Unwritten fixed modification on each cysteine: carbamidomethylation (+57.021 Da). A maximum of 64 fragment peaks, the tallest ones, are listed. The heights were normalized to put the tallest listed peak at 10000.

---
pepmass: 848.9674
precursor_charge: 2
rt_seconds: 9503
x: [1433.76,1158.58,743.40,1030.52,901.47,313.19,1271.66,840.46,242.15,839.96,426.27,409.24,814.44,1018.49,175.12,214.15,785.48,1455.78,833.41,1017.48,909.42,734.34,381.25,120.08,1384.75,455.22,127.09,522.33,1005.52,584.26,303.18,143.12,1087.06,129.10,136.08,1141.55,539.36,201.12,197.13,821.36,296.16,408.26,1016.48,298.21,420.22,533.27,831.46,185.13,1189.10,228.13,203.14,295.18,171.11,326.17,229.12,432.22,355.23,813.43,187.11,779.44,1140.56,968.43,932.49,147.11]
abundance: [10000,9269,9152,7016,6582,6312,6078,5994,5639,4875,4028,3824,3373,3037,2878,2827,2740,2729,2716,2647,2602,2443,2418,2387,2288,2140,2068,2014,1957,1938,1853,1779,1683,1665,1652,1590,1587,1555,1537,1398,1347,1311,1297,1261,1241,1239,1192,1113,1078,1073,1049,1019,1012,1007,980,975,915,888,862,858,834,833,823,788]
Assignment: QLALLQESAPLTEQR, very strong, 99%
Elemental formula: C73H125N21O25
Monoisotopic mass: 1695.9155 Da
Precursor mass error: +2.8 ppm
Explained intensity: 61%
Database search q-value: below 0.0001
Measured neutral mass: 1695.920 Da
Interpreted peaks: [(175.12, "y1"), (185.13, "int LA"), (214.15, "a2"), (242.15, "b2"), (295.18, "b3-H2O"), (296.16, "b3-NH3"), (298.21, "int LAL"), (303.18, "y2"), (313.19, "b3"), (355.23, "int LLQ"), (408.26, "b4-H2O"), (409.24, "b4-NH3"), (426.27, "b4"), (432.22, "y3"), (522.33, "b5-NH3"), (533.27, "y4"), (539.36, "b5"), (743.40, "y6"), (779.44, "b7-NH3"), (814.44, "y7"), (839.96, "precursor-H2O 2+"), (840.46, "precursor-H2O 2+ M+1"), (901.47, "y8"), (1030.52, "y9"), (1140.56, "y10-H2O"), (1141.55, "y10-NH3"), (1158.58, "y10"), (1271.66, "y11"), (1384.75, "y12"), (1455.78, "y13")]

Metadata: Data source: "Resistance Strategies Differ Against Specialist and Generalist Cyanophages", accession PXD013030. Protease used: trypsin. Setup: Q Exactive, HCD.